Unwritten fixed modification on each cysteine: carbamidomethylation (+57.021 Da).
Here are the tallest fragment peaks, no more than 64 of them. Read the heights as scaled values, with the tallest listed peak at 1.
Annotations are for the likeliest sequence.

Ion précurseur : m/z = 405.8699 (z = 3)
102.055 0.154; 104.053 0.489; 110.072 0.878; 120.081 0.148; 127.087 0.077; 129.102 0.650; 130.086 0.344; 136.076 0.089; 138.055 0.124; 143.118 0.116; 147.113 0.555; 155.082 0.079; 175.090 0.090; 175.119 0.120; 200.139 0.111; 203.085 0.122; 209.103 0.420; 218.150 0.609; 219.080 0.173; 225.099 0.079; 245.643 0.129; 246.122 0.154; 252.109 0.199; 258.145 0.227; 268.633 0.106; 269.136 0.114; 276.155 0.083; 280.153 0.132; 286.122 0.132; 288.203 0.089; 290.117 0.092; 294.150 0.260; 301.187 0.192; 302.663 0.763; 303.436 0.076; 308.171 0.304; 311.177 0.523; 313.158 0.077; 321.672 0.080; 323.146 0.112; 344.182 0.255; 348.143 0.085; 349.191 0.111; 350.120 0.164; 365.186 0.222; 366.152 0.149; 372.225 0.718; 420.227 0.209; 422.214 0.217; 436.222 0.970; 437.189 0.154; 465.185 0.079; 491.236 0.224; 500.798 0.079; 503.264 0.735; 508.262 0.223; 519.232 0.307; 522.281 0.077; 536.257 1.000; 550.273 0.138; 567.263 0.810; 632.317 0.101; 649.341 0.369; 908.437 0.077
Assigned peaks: 147.113 y1, 218.150 y2, 365.186 y3, 436.222 y4, 567.263 y5, 908.437 y8, 308.171 b3, 422.214 b4, 536.257 b5, 268.633 b5^2, 649.341 b6, 129.102 y1-H2O, 130.086 y1-NH3, 200.139 y2-H2O, 301.187 y3-CH4SO, 372.225 y4-CH4SO, 503.264 y5-CH4SO, 519.232 b5-NH3, 632.317 b6-NH3, 143.118 a2, 508.262 a5, 175.090 internal MA-CO, 203.085 internal MA, 209.103 internal AH, 219.080 internal AM[Oxidation], 252.109 internal HN, 290.117 internal AM[Oxidation]A, 323.146 internal AHN, 350.120 internal MAM[Oxidation], 366.152 internal HNN, 437.189 internal AHNN, 104.053 Imm-M, 110.072 Imm-H
Rank 1: VAHNNLMAM[Oxidation]AK
Match confidence: 75%
Other contenders: VAHNNLM[Oxidation]AMAK (25%)
Observed mass: 1214.588 Da

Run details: Protein cleavage by trypsin. Which instrument? Q Exactive HF-X.